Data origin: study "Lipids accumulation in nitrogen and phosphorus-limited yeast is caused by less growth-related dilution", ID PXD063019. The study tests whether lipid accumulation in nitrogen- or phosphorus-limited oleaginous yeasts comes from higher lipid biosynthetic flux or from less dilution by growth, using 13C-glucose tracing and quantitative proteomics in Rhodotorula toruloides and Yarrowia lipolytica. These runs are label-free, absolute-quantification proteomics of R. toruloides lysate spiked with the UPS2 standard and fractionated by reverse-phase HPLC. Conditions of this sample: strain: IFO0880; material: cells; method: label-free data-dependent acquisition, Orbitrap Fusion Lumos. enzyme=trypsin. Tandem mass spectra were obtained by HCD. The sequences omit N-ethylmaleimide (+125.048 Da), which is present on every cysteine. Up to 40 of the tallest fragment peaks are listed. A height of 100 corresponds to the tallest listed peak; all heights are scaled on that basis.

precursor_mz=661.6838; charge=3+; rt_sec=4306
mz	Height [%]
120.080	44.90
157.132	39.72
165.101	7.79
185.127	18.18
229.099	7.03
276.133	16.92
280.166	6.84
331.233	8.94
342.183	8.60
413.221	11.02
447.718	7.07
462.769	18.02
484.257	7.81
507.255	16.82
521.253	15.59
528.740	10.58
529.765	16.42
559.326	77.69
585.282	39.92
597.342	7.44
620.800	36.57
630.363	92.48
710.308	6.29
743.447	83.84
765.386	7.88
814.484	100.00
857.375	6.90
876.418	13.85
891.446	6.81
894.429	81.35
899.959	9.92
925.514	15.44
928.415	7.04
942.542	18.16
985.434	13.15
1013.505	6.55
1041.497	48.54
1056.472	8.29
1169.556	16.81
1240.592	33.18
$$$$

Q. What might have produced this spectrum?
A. AILQHDSEFQAIAPMLAK (confident, 99%)

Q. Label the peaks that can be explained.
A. 331.23 y3, 559.33 y5, 280.17 y5++, 630.36 y6, 743.45 y7, 814.48 y8, 942.54 y9, 899.96 y16++, 185.13 b2, 765.39 b7, 894.43 b8, 447.72 b8++, 1041.50 b9, 521.25 b9++, 1169.56 b10, 585.28 b10++, 1240.59 b11, 620.80 b11++, 925.51 y9-NH3, 891.45 y16-NH3++, 876.42 b8-H2O, 157.13 a2, 1013.51 a9, 229.10 int PM, 276.13 int FQ, 342.18 int PML, 413.22 int IAPM, 120.08 imm. F

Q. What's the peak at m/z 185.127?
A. m/z 185.127 is assigned as b2, that is, the first 2 residues (AI), charge 1+.

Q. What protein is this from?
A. D-fructose-6-phosphate amidotransferase (Rt10032_c03g1513, A0A511KC35, Rhodotorula toruloides), residues 1487 to 1504; number of other genes with the same peptide: 4.